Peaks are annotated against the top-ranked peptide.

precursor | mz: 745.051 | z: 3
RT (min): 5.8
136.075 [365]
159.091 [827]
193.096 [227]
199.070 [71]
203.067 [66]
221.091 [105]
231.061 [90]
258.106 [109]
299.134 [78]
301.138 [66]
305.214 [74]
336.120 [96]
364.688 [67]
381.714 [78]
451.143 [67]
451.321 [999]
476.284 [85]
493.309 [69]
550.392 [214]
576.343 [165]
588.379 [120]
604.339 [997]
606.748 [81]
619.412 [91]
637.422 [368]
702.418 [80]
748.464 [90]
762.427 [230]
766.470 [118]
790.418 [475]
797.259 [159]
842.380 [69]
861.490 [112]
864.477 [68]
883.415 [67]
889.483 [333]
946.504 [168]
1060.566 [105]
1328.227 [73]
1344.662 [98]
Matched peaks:
| m/z | ion |
|---|---|
| 451.321 | y1 +K(tmtpro) |
| 550.392 | y2 +V |
| 637.422 | y3 +S |
| 766.470 | y4 +E |
| 1344.662 | y9 |
| 476.284 | b2 +(tmtpro)-GN |
| 604.339 | b3 +Q |
| 790.418 | b4 +W |
| 889.483 | b5 +V |
| 946.504 | b6 +G |
| 619.412 | y3-H2O |
| 748.464 | y4-H2O |
| 576.343 | a3 |
| 762.427 | a4 |
| 861.490 | a5 |
| 193.096 | internal GY-CO |
| 203.067 | internal DD-CO |
| 221.091 | internal GY |
| 231.061 | internal DD |
| 336.120 | internal GYD |
| 136.075 | imm(Y) |
| 159.091 | imm(W) |
| 305.214 | whole tag |
Best candidate: (tmtpro)-GNQWVGYDDQESVK(tmtpro)
Conf.: confident
Alternatives: none found
Modified residues: a TMTpro tag on the N-terminus and a TMTpro tag on K14
Backbone bonds with an ion: 9 of 13
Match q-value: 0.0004

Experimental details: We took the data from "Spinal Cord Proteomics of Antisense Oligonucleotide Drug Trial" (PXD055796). Taxonomy: Homo sapiens. The sample: run type: fraction series; material: spinal cord tissue; extract: high-pH reversed-phase peptide fraction; fraction: 62. For digestion, trypsin was used. Fragment spectra were generated by HCD and measured on Orbitrap Astral.